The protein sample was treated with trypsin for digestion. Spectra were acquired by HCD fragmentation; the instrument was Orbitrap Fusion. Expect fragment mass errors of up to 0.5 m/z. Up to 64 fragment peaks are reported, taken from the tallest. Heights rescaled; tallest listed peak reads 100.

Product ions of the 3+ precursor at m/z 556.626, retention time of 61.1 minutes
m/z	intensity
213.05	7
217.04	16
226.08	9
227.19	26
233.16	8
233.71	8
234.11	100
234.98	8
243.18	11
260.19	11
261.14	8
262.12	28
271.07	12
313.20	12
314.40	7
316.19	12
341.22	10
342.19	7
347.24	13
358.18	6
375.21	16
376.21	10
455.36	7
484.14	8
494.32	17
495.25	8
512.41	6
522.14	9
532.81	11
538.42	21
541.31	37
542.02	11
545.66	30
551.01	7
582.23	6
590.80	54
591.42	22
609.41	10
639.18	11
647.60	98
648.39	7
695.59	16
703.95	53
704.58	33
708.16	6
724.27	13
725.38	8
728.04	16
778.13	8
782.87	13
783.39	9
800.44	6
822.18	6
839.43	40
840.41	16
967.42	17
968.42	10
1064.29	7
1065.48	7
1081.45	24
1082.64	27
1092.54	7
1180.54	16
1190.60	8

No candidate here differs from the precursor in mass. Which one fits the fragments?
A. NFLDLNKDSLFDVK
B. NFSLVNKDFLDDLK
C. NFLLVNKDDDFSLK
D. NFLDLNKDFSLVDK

NFLLVNKDDDFSLK (C).

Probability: 99%
Peak identities:
260.19  y2
347.24  y3
494.32  y4
609.41  y5
724.27  y6
839.43  y7
967.42  y8
484.14  y8²⁺
1081.45  y9
541.31  y9²⁺
1180.54  y10
590.80  y10²⁺
647.60  y11²⁺
703.95  y12²⁺
262.12  b2
375.21  b3
243.18  y2-NH3
358.18  b3-NH3
234.11  a2
495.25  y4 iso1
840.41  y7 iso1
968.42  y8 iso1